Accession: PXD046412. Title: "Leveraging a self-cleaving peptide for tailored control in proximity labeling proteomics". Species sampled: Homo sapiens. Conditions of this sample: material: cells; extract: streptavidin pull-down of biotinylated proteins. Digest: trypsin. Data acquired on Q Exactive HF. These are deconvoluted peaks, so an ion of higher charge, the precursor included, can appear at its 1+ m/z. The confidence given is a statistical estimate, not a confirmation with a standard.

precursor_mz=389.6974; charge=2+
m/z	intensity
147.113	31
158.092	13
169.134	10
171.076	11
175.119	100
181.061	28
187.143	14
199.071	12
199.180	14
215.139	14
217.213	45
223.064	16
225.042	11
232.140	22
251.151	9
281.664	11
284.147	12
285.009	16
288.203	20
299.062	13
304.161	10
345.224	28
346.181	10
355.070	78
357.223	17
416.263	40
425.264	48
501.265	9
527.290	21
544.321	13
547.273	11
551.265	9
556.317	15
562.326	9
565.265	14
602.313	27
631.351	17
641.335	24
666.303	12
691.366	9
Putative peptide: M[Oxidation]SQALGR
Confidence: confident
Next best: none
Modifications: oxidation on M1
Molecular formula: C30H55N11O11S
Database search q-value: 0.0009
Protein match: ATP-binding cassette sub-family D member 3 (ABCD3, P28288)
Protein's organism: Homo sapiens
Precursor neutral mass: 777.380 Da
Peaks accounted for: 158.092 [y1-NH3], 171.076 [b2-CH4SO], 175.119 [y1], 232.140 [y2], 345.224 [y3], 416.263 [y4], 527.290 [y5-NH3], 544.321 [y5], 631.351 [y6]